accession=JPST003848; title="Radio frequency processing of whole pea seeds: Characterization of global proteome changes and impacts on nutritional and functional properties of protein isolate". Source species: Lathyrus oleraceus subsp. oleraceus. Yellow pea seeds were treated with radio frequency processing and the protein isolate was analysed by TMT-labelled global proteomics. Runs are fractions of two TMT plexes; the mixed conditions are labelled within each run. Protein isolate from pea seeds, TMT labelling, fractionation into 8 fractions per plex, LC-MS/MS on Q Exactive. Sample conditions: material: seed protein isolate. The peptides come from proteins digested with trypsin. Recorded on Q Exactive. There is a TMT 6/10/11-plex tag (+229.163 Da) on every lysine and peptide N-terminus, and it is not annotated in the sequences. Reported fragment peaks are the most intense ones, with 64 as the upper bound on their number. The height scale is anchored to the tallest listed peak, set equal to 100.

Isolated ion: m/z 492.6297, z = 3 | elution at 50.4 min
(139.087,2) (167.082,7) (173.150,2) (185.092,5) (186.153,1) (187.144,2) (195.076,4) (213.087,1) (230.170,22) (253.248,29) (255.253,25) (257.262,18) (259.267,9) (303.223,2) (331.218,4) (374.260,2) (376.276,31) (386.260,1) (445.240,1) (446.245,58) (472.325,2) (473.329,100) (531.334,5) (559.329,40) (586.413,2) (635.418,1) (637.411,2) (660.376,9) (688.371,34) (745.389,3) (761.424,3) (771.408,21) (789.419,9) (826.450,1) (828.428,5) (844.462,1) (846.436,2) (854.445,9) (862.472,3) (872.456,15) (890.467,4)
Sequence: TDLETTLPK
Assignment confidence: 99%
Modifications: only the fixed ones | Chemical formula: C60[13C]8H116N12[15N]2O21 | Precursor mass error: +1.6 ppm | Share of listed intensity explained: 73% | Backbone bonds with an ion: 8 of 8 | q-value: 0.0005 | Protein: Peroxygenase (KIW84_063752, A0A9D4W9R0) | Protein positions: 27-35 | Organism: Pisum sativum | Residues whose order the peaks leave open: none
Ion assignments: {"473.329": "y_2", "446.245": "b_2", "559.329": "b_3", "688.371": "b_4", "376.276": "y_1", "230.170": "tag ion", "771.408": "b_5-H2O", "872.456": "b_6-H2O", "660.376": "a_4", "789.419": "b_5", "531.334": "a_3", "331.218": "b_1", "890.467": "b_6", "862.472": "a_6", "761.424": "a_5", "586.413": "y_3", "303.223": "a_1"}